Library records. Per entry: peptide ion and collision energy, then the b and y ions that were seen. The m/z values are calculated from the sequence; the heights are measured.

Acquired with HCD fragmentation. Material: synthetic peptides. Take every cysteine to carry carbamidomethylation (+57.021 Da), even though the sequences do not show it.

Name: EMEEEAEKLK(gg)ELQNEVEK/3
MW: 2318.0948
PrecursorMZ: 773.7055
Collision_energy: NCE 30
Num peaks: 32
147.113 19 y_1
261.090 41 b_2
276.155 30 y_2
373.688 2 y_6++
375.224 22 y_3
390.133 16 b_3
430.230 3 y_7++
504.266 10 y_4
519.176 6 b_4
615.820 16 y_9++
618.309 35 y_5
648.218 2 b_5
672.362 10 y_10++
719.255 2 b_6
730.832 1 b_11++
736.409 45 y_11++
746.368 40 y_6
787.374 2 b_12++
800.931 43 y_12++
836.449 100 y_13++
859.452 39 y_7
900.971 80 y_14++
965.492 75 y_15++
976.393 1 b_8
988.495 50 y_8
1022.481 3 b_16++
1030.013 89 y_16++
1089.477 4 b_9
1095.533 6 y_17++
1230.632 19 y_9
1343.717 11 y_10
1471.812 2 y_11

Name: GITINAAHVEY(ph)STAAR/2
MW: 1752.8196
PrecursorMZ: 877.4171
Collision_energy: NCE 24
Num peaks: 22
175.119 17 y_1
246.156 13 y_2
272.160 22 b_3
317.193 4 y_3
385.245 4 b_4
505.273 5 y_5
557.240 13 y_9++
570.325 6 b_6
592.758 5 y_10++
628.277 15 y_11++
641.362 6 b_7
685.298 52 y_12++
741.840 49 y_13++
748.303 24 y_6
778.421 35 b_8
792.364 100 y_14++
976.414 53 y_8
1006.532 14 b_10
1113.472 89 y_9
1184.510 58 y_10
1255.547 30 y_11
1369.590 33 y_12

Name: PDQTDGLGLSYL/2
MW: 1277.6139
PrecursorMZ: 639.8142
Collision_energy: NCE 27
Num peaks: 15
132.102 44 y_1
213.087 6 b_2
295.165 100 y_2
341.146 26 b_3
382.197 26 y_3
442.193 17 b_4
495.281 5 y_4
552.303 14 y_5
557.220 34 b_5
614.242 10 b_6
722.408 5 y_7
727.326 39 b_7
784.347 41 b_8
897.431 26 b_9
984.463 42 b_10

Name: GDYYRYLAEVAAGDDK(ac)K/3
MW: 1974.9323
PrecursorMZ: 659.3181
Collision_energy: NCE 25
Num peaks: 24
147.113 9 y_1
159.113 35 y_2++
317.218 16 y_2
338.169 5 y_6++
373.688 9 y_7++
423.222 10 y_8++
432.245 5 y_3
487.743 4 y_9++
501.738 12 b_8++
547.272 9 y_4
566.259 45 b_9++
604.294 100 y_5
615.793 40 b_10++
651.312 22 b_11++
675.331 90 y_6
686.830 3 b_12++
746.368 77 y_7
845.436 13 y_8
902.449 20 y_15++
931.431 19 b_7
1002.468 18 b_8
1045.516 4 y_10
1131.510 67 b_9
1230.579 19 b_10

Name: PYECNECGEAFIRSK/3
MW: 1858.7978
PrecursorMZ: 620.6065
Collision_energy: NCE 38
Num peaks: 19
147.113 29 y_1
234.145 8 y_2
261.123 59 b_2
325.703 12 y_5++
361.221 5 y_6++
390.166 57 b_3
390.246 36 y_3
503.330 59 y_4
534.269 3 y_9++
550.197 32 b_4
650.398 78 y_5
664.240 20 b_5
721.436 100 y_6
735.827 2 y_12++
793.282 17 b_6
850.478 21 y_7
907.500 59 y_8
1067.530 29 y_9
1196.573 5 y_10

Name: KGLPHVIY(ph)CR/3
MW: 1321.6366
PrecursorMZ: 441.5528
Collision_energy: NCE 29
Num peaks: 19
175.119 11 y_1
267.163 19 b_5++
299.208 3 b_3
316.698 5 b_6++
335.150 5 y_2
346.135 2 y_4++
395.669 7 y_5++
396.261 9 b_4
464.199 23 y_6++
512.725 98 y_7++
533.319 26 b_5
569.267 2 y_8++
578.179 46 y_3
597.778 45 y_9++
632.388 2 b_6
691.263 100 y_4
790.332 68 y_5
927.391 10 y_6
1024.443 6 y_7

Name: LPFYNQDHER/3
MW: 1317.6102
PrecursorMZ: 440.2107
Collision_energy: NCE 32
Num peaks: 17
175.119 28 y_1
211.144 12 b_2
221.114 15 y_3++
278.627 2 y_4++
304.162 25 y_2
342.657 5 y_5++
358.213 2 b_3
399.678 44 y_6++
441.220 76 y_3
481.210 99 y_7++
554.744 100 y_8++
556.247 43 y_4
603.270 32 y_9++
684.306 40 y_5
798.349 99 y_6
961.412 63 y_7
1108.481 23 y_8

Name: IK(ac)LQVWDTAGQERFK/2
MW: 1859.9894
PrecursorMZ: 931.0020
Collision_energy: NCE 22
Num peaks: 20
284.197 57 b_2
294.181 6 y_2
397.281 34 b_3
418.225 6 y_7++
450.282 19 y_3
525.340 26 b_4
624.408 41 b_5
764.405 23 y_6
789.407 70 y_13++
810.487 18 b_6
835.442 10 y_7
857.949 11 b_14++
874.460 44 y_14++
925.514 59 b_7
936.490 100 y_8
1051.517 33 y_9
1237.596 77 y_10
1336.664 38 y_11
1464.723 27 y_12
1577.807 35 y_13

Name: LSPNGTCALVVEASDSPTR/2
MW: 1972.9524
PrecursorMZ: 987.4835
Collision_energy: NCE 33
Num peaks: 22
175.119 8 y_1
201.123 3 b_2
373.219 17 y_3
460.251 87 y_4
469.241 1 b_5
575.278 7 y_5
662.310 20 y_6
733.348 40 y_7
801.356 4 b_8
862.390 57 y_8
887.425 21 y_17++
914.440 2 b_9
961.458 100 y_9
1013.508 2 b_10
1060.527 86 y_10
1173.611 55 y_11
1244.648 35 y_12
1404.679 41 y_13
1505.726 12 y_14
1562.748 23 y_15
1676.791 7 y_16
1773.844 2 y_17